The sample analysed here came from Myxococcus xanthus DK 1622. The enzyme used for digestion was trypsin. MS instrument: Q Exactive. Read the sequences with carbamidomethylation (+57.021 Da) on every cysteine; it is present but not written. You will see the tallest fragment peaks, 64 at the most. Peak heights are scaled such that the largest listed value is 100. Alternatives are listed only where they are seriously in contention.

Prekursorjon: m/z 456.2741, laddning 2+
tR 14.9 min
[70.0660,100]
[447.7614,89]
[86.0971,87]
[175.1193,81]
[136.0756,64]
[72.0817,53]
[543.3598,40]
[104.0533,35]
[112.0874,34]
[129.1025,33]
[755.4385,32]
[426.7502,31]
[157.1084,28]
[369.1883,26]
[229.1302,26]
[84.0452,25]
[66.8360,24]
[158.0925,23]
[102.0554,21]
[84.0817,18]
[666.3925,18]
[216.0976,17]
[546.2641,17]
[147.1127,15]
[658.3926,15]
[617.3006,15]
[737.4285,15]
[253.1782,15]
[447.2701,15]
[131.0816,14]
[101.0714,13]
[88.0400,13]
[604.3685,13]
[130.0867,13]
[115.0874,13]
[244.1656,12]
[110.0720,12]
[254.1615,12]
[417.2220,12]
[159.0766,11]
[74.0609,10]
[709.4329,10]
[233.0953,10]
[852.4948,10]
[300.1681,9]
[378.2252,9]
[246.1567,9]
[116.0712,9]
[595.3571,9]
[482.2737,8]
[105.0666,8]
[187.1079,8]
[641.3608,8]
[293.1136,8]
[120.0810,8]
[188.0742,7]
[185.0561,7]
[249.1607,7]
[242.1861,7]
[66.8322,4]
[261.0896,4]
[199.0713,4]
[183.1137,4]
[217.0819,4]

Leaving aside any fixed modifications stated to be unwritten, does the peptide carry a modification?
None to report.

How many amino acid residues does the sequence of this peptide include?
Residues: 8.

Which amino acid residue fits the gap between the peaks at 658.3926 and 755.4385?
Gap 97.0459: proline (P), residue mass 97.0528.

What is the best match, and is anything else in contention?
RPDILAAR, 99%

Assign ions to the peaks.
70.0660 is imm. P; 447.7614 is precursor-17(2+); 86.0971 is imm. L/I; 175.1193 is y1; 543.3598 is y5; 112.0874 is imm. R-17; 755.4385 is y7; 157.1084 is y1-18; 369.1883 is b3; 229.1302 is y2-17; 158.0925 is y1-17; 666.3925 is b6; 658.3926 is y6; 737.4285 is b7; 447.2701 is precursor-18(2+); 88.0400 is imm. D; 254.1615 is b2; 709.4329 is a7; 300.1681 is y3-17; 378.2252 is y7(2+); 246.1567 is y2; 595.3571 is b5; 482.2737 is b4; 641.3608 is y6-17